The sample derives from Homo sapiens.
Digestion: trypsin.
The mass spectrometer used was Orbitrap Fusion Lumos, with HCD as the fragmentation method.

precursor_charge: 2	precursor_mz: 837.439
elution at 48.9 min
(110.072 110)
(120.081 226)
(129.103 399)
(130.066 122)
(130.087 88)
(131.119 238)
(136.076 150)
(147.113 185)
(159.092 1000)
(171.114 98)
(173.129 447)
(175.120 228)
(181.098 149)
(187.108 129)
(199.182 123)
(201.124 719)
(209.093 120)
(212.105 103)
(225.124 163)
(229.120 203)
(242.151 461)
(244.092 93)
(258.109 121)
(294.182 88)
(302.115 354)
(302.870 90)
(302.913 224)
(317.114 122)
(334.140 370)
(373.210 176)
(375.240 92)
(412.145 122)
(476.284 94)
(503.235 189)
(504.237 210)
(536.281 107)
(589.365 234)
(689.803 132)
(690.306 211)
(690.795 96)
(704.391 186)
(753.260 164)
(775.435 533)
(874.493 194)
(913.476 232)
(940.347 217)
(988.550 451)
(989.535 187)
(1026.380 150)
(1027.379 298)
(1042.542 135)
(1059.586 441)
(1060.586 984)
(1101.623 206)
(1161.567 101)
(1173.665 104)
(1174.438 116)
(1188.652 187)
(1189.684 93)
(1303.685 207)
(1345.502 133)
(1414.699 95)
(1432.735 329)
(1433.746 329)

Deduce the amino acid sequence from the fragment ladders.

Precursor neutral mass is 1672.863 Da (m/z 837.439, charge state 2+).

The y series is read from the C-terminus and starts from water plus a proton (19.018):
y1 175.120: +156.102 = R
y3 375.240: +200.120 = a gap, perhaps L/I + S, or T + V
y4 476.284: +101.044 = T
y5 589.365: +113.081 = L/I
y6 704.391: +115.026 = D
y7 775.435: +71.044 = A
y8 874.493: +99.058 = V
y9 988.550: +114.057 = N
y10 1101.623: +113.073 = L/I
y11 1188.652: +87.029 = S
y12 1303.685: +115.033 = D
y13 1432.735: +129.050 = E
Delta (MH+ - last y): 241.14 = a gap, perhaps L/I + Q

Together the steps give [gap 241.14]EDSLNVADLT[gap 200.120]R, with each open stretch written as its mass. Mass does not tell L from I, so L stands for either.

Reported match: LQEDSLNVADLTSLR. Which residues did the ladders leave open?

- LQ: calculated 241.143, observed 241.14
- SL: calculated 200.116, observed 200.120
Whole peptide: calculated 1672.863 Da, measured 1672.863.

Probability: 99%
Ions assigned: 175.120 (y1+) | 225.124 (b2-NH3+) | 242.151 (b2+) | 375.240 (y3+) | 476.284 (y4+) | 589.365 (y5+) | 704.391 (y6+) | 775.435 (y7+) | 874.493 (y8+) | 988.550 (y9+) | 1101.623 (y10+) | 1188.652 (y11+) | 1303.685 (y12+) | 1414.699 (y13-H2O+) | 1432.735 (y13+) | 1433.746 (y13+ isotope)